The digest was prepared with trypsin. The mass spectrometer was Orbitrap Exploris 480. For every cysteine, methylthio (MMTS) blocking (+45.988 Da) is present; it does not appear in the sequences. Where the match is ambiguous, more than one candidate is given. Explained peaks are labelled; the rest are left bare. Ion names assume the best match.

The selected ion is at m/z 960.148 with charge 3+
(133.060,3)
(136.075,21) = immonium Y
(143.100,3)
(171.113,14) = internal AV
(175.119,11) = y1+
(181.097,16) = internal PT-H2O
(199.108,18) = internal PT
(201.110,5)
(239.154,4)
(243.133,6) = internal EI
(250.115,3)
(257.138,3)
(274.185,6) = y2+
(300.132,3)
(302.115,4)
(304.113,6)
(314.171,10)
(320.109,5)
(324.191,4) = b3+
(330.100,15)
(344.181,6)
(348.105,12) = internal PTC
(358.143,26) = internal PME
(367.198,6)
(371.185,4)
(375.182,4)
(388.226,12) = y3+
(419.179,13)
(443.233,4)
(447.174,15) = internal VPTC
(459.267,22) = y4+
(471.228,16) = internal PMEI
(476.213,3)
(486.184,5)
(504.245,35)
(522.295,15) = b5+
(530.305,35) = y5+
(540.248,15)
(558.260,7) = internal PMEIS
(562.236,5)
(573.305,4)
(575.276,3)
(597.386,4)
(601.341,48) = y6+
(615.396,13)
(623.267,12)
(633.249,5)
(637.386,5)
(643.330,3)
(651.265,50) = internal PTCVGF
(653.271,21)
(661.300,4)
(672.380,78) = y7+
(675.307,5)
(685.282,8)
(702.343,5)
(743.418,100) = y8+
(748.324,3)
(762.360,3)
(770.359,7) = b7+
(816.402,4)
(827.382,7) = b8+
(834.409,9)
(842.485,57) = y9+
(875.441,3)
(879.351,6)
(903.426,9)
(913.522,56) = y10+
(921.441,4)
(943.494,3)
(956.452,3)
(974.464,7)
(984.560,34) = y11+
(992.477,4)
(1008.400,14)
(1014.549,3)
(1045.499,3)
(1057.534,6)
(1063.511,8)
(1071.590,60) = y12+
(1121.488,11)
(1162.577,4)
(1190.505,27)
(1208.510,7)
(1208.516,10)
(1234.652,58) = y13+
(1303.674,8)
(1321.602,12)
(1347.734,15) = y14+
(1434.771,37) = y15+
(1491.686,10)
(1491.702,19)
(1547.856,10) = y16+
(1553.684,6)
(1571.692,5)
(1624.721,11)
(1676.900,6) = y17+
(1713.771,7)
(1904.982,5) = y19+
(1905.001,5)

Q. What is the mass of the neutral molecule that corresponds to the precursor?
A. Computed: 2877.422 Da. Method: (m/z − 1.00728) × 3.

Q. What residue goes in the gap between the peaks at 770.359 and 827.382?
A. Measured gap 57.023 versus residue mass 57.021: a match to glycine (G).

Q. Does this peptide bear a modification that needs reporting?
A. Yes. Modification entry: cyclisation to pyroglutamate on the N-terminus.

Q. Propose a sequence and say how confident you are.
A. (pyro)-QIVPTCVGFPMEISLYSAAVAAAAANVR
Probability: 99%

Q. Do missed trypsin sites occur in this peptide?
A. None.

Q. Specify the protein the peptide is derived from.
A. Vitellogenin (EOD39_12989, A0A662YPP2, Acipenser ruthenus), residues 787 to 814.